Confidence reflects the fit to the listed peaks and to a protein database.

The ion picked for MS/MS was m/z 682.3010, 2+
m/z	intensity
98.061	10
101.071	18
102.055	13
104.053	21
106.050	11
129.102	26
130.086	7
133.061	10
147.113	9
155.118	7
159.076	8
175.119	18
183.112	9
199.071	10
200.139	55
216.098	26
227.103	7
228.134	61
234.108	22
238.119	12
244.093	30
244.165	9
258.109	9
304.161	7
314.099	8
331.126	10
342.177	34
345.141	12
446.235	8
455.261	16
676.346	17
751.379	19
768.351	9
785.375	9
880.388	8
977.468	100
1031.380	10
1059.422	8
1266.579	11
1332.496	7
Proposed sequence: NLNLSNEETDQS
Match confidence: almost certain, 99%
PTMs: none
Calculated mass: 1362.5899 Da
Precursor error: -1.8 ppm
Matched intensity: 42%
Backbone bonds with an ion: 6 of 11
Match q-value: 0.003
Protein: Partner and localizer of BRCA2 (PALB2, Q86YC2)
Peptide ends: one end was not made by the enzyme
Order not shown by the fragments: N1-L2, S5-E7, E8-D10
Fragment matches:
101.07  imm. Q
102.06  imm. E
106.05  y1
200.14  a2
216.10  y2-H2O
228.13  b2
234.11  y2
331.13  y3-H2O
342.18  b3
345.14  TDQ internal
455.26  b4
768.35  b7-NH3
785.38  b7

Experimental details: The sample was prepared from Homo sapiens. For digestion, trypsin was used. The mass spectrometer used was Q Exactive, with HCD as the fragmentation method.